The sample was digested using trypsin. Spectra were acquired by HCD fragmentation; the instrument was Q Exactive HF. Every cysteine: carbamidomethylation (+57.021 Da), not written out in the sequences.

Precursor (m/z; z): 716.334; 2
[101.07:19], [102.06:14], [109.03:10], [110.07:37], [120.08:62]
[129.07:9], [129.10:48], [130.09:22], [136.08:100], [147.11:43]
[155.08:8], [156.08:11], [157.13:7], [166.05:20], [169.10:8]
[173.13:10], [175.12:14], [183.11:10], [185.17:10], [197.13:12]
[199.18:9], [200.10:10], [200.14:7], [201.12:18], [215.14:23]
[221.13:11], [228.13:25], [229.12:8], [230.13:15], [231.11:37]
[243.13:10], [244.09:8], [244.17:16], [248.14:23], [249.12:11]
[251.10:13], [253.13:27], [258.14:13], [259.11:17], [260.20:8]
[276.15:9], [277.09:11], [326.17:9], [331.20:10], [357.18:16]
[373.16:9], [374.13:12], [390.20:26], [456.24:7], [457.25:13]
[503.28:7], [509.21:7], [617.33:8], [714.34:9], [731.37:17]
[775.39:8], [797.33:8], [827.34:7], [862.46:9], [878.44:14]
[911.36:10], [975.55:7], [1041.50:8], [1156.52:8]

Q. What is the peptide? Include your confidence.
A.
  QFDYFNNINEK 99%

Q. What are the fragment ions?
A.
147.11 y1+
276.15 y2+
390.20 y3+
503.28 y4+
617.33 y5+
731.37 y6+
878.44 y7+
1041.50 y8+
1156.52 b9+
129.10 y1-H2O+
130.09 y1-NH3+
258.14 y2-H2O+
714.34 y6-NH3+
357.18 y6-H2O++
259.11 b2-NH3+
373.16 b3-H2O+
374.13 b3-NH3+
797.33 b6-H2O+
911.36 b7-H2O+
101.07 a1+
248.14 a2+
200.14 internal-NI-CO
228.13 internal-NI
244.09 internal-NE
102.06 immonium E
120.08 immonium F
136.08 immonium Y

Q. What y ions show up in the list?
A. y1, y2, y3, y4, y5, y6, y7 and y8.

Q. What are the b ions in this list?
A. b9.

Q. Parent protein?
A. PB1 domain-containing protein (hpo-35, Q93726, Caenorhabditis elegans), residues 390 to 400.